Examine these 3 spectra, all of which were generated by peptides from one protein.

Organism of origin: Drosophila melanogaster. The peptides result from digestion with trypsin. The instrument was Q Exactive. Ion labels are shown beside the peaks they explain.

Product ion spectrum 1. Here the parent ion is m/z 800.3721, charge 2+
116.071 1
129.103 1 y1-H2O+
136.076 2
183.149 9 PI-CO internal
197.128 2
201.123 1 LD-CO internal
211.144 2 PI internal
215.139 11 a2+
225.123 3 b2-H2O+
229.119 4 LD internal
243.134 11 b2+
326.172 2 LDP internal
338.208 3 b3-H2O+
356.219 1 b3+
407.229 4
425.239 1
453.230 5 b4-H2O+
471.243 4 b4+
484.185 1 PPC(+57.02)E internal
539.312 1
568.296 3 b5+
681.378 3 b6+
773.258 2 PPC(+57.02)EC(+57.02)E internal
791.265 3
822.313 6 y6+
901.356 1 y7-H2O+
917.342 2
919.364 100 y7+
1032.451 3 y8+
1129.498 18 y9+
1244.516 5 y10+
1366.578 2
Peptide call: ELLDPIPPC(+57.02)EC(+57.02)EK, probability 99%

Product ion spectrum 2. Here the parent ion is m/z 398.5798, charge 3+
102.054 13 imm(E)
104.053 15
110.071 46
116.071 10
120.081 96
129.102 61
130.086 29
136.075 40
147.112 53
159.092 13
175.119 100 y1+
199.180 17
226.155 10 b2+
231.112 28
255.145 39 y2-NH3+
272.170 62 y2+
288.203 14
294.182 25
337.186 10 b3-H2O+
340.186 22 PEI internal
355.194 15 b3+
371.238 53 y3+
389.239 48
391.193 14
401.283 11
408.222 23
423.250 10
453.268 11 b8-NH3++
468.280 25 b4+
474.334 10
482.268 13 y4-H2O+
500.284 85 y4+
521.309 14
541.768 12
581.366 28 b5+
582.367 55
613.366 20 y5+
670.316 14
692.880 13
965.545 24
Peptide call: KPEILIEVPR, probability 99%

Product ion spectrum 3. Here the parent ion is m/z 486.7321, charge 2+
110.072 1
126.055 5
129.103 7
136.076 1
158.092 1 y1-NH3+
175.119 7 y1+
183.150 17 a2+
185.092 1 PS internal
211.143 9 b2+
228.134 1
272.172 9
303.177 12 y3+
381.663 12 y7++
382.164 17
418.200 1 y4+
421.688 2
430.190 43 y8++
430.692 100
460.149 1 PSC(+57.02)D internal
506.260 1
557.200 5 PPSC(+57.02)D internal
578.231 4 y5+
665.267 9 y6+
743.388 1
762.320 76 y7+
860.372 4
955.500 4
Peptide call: IPPSC(+57.02)DAGR, probability 99%

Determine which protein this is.
AT13777p (Dmel\CG12861, Q8T465).

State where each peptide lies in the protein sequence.
KPEILIEVPR (154-163), IPPSCDAGR (182-190), ELLDPIPPCECEK (211-223).

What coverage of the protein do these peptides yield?
Sequence coverage is 13% (32 of 239 residues).